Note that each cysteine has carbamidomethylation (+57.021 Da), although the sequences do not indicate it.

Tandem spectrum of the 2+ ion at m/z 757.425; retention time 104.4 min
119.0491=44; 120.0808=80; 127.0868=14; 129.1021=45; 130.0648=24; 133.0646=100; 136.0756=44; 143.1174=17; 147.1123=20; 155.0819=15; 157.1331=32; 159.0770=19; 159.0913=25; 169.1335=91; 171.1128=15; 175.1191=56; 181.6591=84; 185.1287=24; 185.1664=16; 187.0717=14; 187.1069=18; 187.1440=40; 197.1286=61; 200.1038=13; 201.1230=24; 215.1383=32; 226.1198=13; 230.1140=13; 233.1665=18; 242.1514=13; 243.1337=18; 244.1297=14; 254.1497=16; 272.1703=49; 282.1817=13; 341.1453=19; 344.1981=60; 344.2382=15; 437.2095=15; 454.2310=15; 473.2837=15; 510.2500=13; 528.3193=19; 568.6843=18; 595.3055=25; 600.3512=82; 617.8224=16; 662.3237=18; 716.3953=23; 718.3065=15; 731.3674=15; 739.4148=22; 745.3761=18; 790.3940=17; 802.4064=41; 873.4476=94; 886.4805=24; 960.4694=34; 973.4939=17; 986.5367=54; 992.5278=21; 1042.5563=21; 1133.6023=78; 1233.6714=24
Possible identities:
1) ALPVFIASDPVWAK | 99%
Modified residues: none
Chemical formula: C74H112N16O18
Species: Mycobacterium tuberculosis
Termini: one end was not made by the enzyme
Order taken from the database: A1-L2, S8-D9, P10-A13
Assigned peaks: {"imm. F": 120.0808, "y1-H2O+": 129.1021, "y1+": 147.1123, "a2+": 157.1331, "imm. W": 159.0913, "b2+": 185.1287, "y2-NH3+": 201.1230, "b3+": 282.1817, "internal-PVF": 344.1981, "b5+": 528.3193, "y5+": 600.3512, "y7+": 802.4064, "y8+": 873.4476, "y9+": 986.5367, "y10+": 1133.6023}

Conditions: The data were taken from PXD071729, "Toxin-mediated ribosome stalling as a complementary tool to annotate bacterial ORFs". Source organism: Mycobacterium tuberculosis H37Rv. The proteins had been digested by trypsin. The peptides were measured on Orbitrap Eclipse.